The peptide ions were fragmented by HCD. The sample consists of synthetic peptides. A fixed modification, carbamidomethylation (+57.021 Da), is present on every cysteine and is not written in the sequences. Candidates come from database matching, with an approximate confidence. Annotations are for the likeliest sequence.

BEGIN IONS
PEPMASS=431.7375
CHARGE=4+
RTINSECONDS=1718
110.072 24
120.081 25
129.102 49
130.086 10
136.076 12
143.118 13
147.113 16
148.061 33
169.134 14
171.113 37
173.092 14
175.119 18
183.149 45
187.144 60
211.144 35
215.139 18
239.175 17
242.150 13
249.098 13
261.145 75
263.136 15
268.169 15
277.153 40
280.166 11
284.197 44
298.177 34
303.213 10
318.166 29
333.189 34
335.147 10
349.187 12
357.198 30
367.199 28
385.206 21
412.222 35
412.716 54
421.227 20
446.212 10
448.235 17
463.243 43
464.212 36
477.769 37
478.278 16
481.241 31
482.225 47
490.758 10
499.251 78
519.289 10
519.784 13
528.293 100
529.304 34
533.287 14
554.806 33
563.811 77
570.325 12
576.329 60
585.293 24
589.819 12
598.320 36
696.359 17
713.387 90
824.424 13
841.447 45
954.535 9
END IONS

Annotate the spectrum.
528.293 -> y8²⁺; 713.387 -> y5; 499.251 -> b5; 563.811 -> y9²⁺; 187.144 -> int TL-CO; 576.329 -> y4; 412.716 -> y6-NH3²⁺; 129.102 -> y1-H2O; 482.225 -> b5-NH3; 183.149 -> a2; 841.447 -> y6; 463.243 -> y3; 171.113 -> int VA; 477.769 -> y7²⁺; 598.320 -> b6; 211.144 -> b2; 298.177 -> b3; 554.806 -> y9-H2O²⁺; 481.241 -> b5-H2O; 357.198 -> y5²⁺; 367.199 -> b4-H2O; 110.072 -> immonium H; 385.206 -> b4; 421.227 -> y6²⁺; 215.139 -> int TL; 696.359 -> y5-NH3; 147.113 -> y1; 173.092 -> int AT; 143.118 -> int VA-CO; 242.150 -> int LQ; 824.424 -> y6-NH3; 519.784 -> y8-NH3²⁺; 570.325 -> a6; 280.166 -> b3-H2O; 303.213 -> y2; 519.289 -> y8-H2O²⁺; 130.086 -> y1-NH3; 954.535 -> y7

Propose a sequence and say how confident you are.
PLSSNVATLQHLCRK
Estimated probability: 0.99

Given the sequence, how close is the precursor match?
Expected m/z 431.7373; deviation +0.6 ppm.